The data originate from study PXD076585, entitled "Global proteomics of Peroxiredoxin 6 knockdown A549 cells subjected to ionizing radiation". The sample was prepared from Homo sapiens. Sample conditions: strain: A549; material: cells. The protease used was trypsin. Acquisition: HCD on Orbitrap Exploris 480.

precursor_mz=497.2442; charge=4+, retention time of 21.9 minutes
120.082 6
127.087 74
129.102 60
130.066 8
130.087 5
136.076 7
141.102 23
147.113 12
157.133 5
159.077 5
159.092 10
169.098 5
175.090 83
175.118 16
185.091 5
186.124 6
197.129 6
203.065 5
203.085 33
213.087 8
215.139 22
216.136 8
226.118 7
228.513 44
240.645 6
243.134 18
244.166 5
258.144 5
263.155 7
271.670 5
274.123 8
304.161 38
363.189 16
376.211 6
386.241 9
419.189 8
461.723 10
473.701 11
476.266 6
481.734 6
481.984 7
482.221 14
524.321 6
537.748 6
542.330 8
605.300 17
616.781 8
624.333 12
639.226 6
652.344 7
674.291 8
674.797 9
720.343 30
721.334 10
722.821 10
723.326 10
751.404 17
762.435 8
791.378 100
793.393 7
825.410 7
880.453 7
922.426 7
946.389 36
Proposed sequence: KIK(+57.02)DPDASKPEDWDER
Match confidence: low
Other candidates: K(+57.02)IKDPDASKPEDWDER [very low]; KIKD(+57.02)PDASKPEDWDER [very low]; (+57.02)-KIKDPDASKPEDWDER [very low]
Organism: Homo sapiens
Ions assigned (first sequence): W immonium 159.092, y1 175.118, b4-NH3++ 263.155, b4++ 271.670, y2 304.161, y3 419.189, y7++ 473.701, y12+++ 482.221, b4-H2O 524.321, y8++ 537.748, b4 542.330, y10++ 616.781, y11++ 674.291, y11++ isotope 674.797, y12++ 722.821, y12++ isotope 723.326, y7 946.389